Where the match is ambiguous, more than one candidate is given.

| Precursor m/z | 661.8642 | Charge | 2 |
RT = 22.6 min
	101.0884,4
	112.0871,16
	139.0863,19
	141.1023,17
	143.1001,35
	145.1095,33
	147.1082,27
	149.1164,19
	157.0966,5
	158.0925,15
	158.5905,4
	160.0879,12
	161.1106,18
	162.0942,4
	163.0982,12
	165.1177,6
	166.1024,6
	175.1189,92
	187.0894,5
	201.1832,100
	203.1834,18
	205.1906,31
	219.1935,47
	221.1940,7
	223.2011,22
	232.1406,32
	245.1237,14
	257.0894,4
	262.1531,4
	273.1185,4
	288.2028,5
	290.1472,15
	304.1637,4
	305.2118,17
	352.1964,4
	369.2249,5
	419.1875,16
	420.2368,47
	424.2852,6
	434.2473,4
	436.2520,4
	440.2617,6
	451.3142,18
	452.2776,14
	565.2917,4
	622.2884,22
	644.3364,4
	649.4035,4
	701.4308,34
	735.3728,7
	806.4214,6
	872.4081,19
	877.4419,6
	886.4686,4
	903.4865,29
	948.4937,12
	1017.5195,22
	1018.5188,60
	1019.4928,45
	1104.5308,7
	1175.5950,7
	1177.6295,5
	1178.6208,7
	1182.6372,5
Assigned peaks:
- 175.1189: y1 +R
- 262.1531: y2 +S
- 701.4308: y7
- 903.4865: y9 +SD
- 420.2368: b1 +(itraq8)-D
- 622.2884: b3 +SD
- 735.3728: b4 +L
- 806.4214: b5 +A
- 877.4419: b6 +A
- 948.4937: b7 +A
- 158.0925: y1-NH3
- 245.1237: y2-NH3
- 886.4686: y9-NH3
- 112.0871: immonium R-NH3
- 305.2118: tag ion
Proposed peptide: (itraq8)-DSDLAAALSR
Confidence: 0.99
PTMs: an iTRAQ 8-plex tag on the N-terminus
Formula: C48[13C]7H95N16[15N]O20
Calculated mass: 1321.7144 Da
Precursor mass error: -0.5 ppm
Explained intensity: 29%
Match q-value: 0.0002
Precursor neutral mass: 1321.714 Da

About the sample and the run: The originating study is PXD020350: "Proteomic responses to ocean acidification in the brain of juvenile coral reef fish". Sample from Acanthochromis polyacanthus. Conditions of this sample: material: whole brain; time: juvenile, 5 weeks old; extract: protein, tryptic peptides, SCX fractionated; mixed channels: control and elevated CO2 (short-term, long-term, inter-generational) for sensitive and tolerant parental phenotypes. The proteins had been digested by trypsin. The data come from Q Exactive HF.